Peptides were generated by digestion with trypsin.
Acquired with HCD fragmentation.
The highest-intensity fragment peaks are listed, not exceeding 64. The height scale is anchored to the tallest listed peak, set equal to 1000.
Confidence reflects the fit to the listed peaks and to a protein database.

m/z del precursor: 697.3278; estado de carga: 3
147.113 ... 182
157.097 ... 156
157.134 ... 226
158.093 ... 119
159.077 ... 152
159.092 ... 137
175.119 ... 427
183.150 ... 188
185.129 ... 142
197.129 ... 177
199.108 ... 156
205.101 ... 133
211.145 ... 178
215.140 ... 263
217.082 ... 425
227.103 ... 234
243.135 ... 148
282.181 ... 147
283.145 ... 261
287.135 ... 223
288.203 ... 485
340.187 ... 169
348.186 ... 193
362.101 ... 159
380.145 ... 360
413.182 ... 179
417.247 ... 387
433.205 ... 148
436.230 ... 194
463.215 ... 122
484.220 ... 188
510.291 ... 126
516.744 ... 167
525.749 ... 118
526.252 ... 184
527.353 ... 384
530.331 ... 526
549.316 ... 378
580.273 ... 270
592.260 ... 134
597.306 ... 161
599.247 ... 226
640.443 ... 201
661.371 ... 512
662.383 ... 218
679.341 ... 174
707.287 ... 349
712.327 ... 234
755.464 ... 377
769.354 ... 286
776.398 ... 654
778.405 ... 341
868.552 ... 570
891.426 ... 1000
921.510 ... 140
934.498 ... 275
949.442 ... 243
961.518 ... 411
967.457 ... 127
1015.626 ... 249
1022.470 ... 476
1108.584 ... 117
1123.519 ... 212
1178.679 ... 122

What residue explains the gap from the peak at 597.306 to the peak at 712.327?
For a gap of 115.021, the match is aspartate (D), with residue mass 115.027.

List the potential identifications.
LPEWADGPTTMDDMIELR (prob. 0.99)

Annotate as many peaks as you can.
175.119,y1 +R
288.203,y2 +L
417.247,y3 +E
530.331,y4 +I
661.371,y5 +M
776.398,y6 +D
891.426,y7 +D
1022.470,y8 +M
1123.519,y9 +T
211.145,b2 +LP
340.187,b3 +E
597.306,b5 +WA
712.327,b6 +D
769.354,b7 +G
967.457,b9 +PT
158.093,y1-NH3
949.442,b9-H2O
183.150,a2
362.101,int(MDD)
413.182,int(PEW)
484.220,int(PEWA)
599.247,int(PEWAD)
159.092,immonium W

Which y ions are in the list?
y1, y2, y3, y4, y5, y6, y7, y8 and y9.

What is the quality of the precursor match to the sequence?
The error is +5.7 ppm relative to the theoretical m/z of 697.3238.